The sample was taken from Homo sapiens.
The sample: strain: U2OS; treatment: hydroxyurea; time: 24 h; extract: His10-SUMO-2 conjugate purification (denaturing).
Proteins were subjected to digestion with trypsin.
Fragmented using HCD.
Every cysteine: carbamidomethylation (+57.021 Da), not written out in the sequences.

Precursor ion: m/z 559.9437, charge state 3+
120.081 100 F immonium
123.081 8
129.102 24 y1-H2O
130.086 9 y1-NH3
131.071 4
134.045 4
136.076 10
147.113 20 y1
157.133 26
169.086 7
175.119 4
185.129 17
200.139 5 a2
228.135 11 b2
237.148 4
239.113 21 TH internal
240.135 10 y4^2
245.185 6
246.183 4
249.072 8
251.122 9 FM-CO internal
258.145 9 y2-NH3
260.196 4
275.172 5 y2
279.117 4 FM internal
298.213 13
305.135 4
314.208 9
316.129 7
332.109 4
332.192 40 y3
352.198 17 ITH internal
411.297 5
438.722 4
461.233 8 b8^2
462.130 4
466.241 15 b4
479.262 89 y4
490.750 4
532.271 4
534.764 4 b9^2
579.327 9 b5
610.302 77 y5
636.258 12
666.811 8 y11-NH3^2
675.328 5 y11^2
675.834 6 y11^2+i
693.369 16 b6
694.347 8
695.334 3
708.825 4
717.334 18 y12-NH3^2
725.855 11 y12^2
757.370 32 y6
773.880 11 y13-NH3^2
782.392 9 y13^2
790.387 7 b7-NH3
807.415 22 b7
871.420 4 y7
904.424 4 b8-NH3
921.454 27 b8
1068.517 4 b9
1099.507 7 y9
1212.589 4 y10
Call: [+43.0058]-AITHLNNNFMFGQK, probability 0.99
Elemental formula: C74H112N22O21S; Intensity explained: 78%; Backbone bonds with an ion: 13 of 13; From protein: Heterogeneous nuclear ribonucleoprotein L (HNRNPL, P14866); Location: 435-448; Precursor neutral mass: 1676.809 Da